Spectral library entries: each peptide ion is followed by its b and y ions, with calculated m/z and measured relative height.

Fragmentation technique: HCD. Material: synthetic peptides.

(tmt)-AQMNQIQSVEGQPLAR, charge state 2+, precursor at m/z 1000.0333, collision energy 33
175.119 / 59.0 = y1; 246.156 / 14.0 = y2; 301.207 / 87.0 = b1; 359.240 / 4.0 = y3; 429.266 / 100.0 = b2; 456.293 / 71.0 = y4
560.306 / 41.0 = b3; 584.352 / 7.0 = y5; 641.373 / 86.0 = y6; 674.349 / 40.0 = b4; 770.416 / 26.0 = y7; 802.408 / 64.0 = b5
869.484 / 13.0 = y8; 915.492 / 44.0 = b6; 956.516 / 33.0 = y9; 1043.551 / 27.0 = b7; 1084.575 / 33.0 = y10; 1130.583 / 12.0 = b8
1197.659 / 16.0 = y11; 1229.651 / 7.0 = b9; 1325.717 / 9.0 = y12; 1358.694 / 12.0 = b10; 1415.715 / 4.0 = b11; 1439.760 / 11.0 = y13
1543.774 / 7.0 = b12; 1570.801 / 6.0 = y14; 1698.859 / 3.0 = y15

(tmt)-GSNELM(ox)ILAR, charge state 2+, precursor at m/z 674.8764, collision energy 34
175.119 / 100.0 = y1; 246.156 / 12.0 = y2; 287.192 / 16.0 = b1; 359.240 / 11.0 = y3; 374.224 / 10.0 = b2; 472.324 / 11.0 = y4
488.267 / 9.0 = b3; 617.309 / 46.0 = b4; 619.360 / 2.0 = y5; 730.393 / 25.0 = b5; 732.444 / 6.0 = y6; 877.429 / 16.0 = b6
975.529 / 1.0 = y8; 990.513 / 8.0 = b7; 1062.561 / 1.0 = y9; 1103.597 / 4.0 = b8; 1174.634 / 4.0 = b9

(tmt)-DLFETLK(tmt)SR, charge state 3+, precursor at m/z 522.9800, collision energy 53
175.119 / 32.0 = y1; 262.151 / 9.0 = y2; 345.197 / 100.0 = b1; 366.750 / 1.0 = y4^2+; 417.274 / 3.0 = y5^2+; 458.281 / 55.0 = b2
555.329 / 2.0 = y7^2+; 605.350 / 26.0 = b3; 611.871 / 1.0 = y8^2+; 619.409 / 1.0 = y3; 732.493 / 2.0 = y4; 734.392 / 19.0 = b4
833.541 / 2.0 = y5; 835.440 / 5.0 = b5; 962.583 / 2.0 = y6; 1109.652 / 1.0 = y7

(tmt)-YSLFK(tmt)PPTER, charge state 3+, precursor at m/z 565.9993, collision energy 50
175.119 / 100.0 = y1; 300.161 / 2.0 = y5^2+; 304.162 / 9.0 = y2; 393.234 / 42.0 = b1; 405.209 / 5.0 = y3; 480.266 / 78.0 = b2
502.262 / 18.0 = y4; 549.342 / 16.0 = b5^2+; 552.324 / 2.0 = y7^2+; 593.350 / 50.0 = b3; 599.315 / 52.0 = y5; 740.418 / 22.0 = b4
956.573 / 3.0 = y6; 1103.641 / 3.0 = y7; 1303.757 / 2.0 = y9

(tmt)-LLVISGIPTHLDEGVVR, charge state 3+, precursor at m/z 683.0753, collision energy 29
175.119 / 6.5 = y1; 343.254 / 3.2 = b1; 430.277 / 6.5 = y4; 456.338 / 6.5 = b2; 462.749 / 32.3 = y8^2+; 513.272 / 6.5 = y9^2+
555.407 / 25.8 = b3; 559.320 / 12.9 = y5; 561.799 / 100.0 = y10^2+; 630.898 / 6.5 = b10^2+; 668.491 / 12.9 = b4; 674.347 / 22.6 = y6
687.440 / 3.2 = b11^2+; 744.953 / 6.5 = b12^2+; 755.523 / 9.7 = b5; 787.431 / 25.8 = y7; 812.544 / 70.9 = b6; 924.490 / 16.1 = y8
925.628 / 58.1 = b7; 1025.537 / 12.9 = y9; 1122.590 / 70.9 = y10

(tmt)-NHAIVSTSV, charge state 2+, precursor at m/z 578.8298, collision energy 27
205.118 / 43.0 = y2; 306.166 / 21.0 = y3; 333.200 / 71.0 = b4^2+; 382.734 / 100.0 = b5^2+; 393.198 / 14.0 = y4; 426.250 / 44.0 = b6^2+
476.774 / 14.0 = b7^2+; 481.272 / 12.0 = b2; 492.266 / 10.0 = y5; 520.290 / 10.0 = b8^2+; 552.309 / 29.0 = b3; 665.393 / 52.0 = b4
764.462 / 61.0 = b5; 851.494 / 19.0 = b6; 952.541 / 5.0 = b7

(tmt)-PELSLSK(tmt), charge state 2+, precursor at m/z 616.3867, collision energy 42
327.223 / 2.0 = b1; 376.276 / 42.0 = y1; 456.266 / 100.0 = b2; 463.308 / 64.0 = y2; 569.350 / 40.0 = b3; 576.392 / 30.0 = y3
656.382 / 53.0 = b4; 663.424 / 54.0 = y4; 769.466 / 22.0 = b5; 776.508 / 31.0 = y5; 856.498 / 12.0 = b6; 905.551 / 9.0 = y6

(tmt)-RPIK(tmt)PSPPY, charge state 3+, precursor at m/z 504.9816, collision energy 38
193.639 / 4.0 = b1^2+; 279.134 / 53.0 = y2; 376.187 / 100.0 = y3; 386.271 / 15.0 = b1; 463.219 / 3.0 = y4; 477.337 / 35.0 = b4^2+
483.324 / 3.0 = b2; 525.863 / 5.0 = b5^2+; 560.271 / 4.0 = y5; 569.379 / 48.0 = b6^2+; 917.529 / 2.0 = y6

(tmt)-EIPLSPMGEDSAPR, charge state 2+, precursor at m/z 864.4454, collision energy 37
175.119 / 7.0 = y1; 272.172 / 11.0 = y2; 343.209 / 5.0 = y3; 359.213 / 100.0 = b1; 430.241 / 55.0 = y4; 472.297 / 46.0 = b2
545.268 / 9.0 = y5; 569.350 / 6.0 = b3; 682.434 / 10.0 = b4; 731.332 / 4.0 = y7; 769.466 / 14.0 = b5; 862.372 / 2.0 = y8
959.425 / 16.0 = y9; 997.559 / 2.0 = b7; 1046.457 / 10.0 = y10; 1159.541 / 5.0 = y11; 1256.594 / 54.0 = y12; 1298.650 / 4.0 = b10
1369.678 / 10.0 = y13; 1385.682 / 4.0 = b11; 1553.772 / 2.0 = b13

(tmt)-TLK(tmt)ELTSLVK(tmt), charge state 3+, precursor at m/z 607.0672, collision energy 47
331.218 / 36.0 = b1; 376.276 / 100.0 = y1; 401.284 / 18.0 = b3^2+; 444.302 / 22.0 = b2; 445.300 / 5.0 = y6^2+; 465.805 / 44.0 = b4^2+
475.344 / 33.0 = y2; 522.347 / 17.0 = b5^2+; 572.871 / 21.0 = b6^2+; 588.428 / 16.0 = y3; 616.387 / 25.0 = b7^2+; 672.929 / 4.0 = b8^2+
675.460 / 20.0 = y4; 776.508 / 25.0 = y5; 801.560 / 3.0 = b3; 889.592 / 13.0 = y6; 930.602 / 6.0 = b4; 1018.635 / 5.0 = y7
1231.766 / 4.0 = b7

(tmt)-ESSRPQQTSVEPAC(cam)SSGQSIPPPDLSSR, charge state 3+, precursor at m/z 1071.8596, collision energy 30
386.203 / 6.7 = y7^2+; 434.730 / 23.3 = y8^2+; 462.267 / 16.7 = y4; 665.352 / 3.3 = b10^2+; 674.347 / 3.3 = y6; 729.873 / 23.3 = b11^2+
771.400 / 13.3 = y7; 813.918 / 3.3 = b13^2+; 868.452 / 100.0 = y8; 878.420 / 6.7 = y17^2+; 893.933 / 6.7 = b14^2+; 937.449 / 6.7 = b15^2+
980.965 / 3.3 = b16^2+; 1009.476 / 3.3 = b17^2+; 1068.568 / 10.0 = y10; 1073.505 / 16.7 = b18^2+; 1117.021 / 30.0 = b19^2+; 1173.563 / 50.0 = b20^2+
1222.090 / 3.3 = b21^2+; 1253.648 / 3.3 = y12; 1340.680 / 3.3 = y13; 1376.656 / 6.7 = b24^2+; 1458.739 / 10.0 = b11

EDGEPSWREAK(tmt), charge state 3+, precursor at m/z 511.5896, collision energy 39
245.077 / 2.0 = b2; 302.098 / 3.0 = b3; 366.732 / 3.0 = y4^2+; 376.276 / 5.0 = y1; 447.313 / 4.0 = y2; 459.772 / 9.0 = y5^2+
503.288 / 27.0 = y6^2+; 551.814 / 100.0 = y7^2+; 576.355 / 6.0 = y3; 616.335 / 2.0 = y8^2+; 644.846 / 15.0 = y9^2+; 702.359 / 5.0 = y10^2+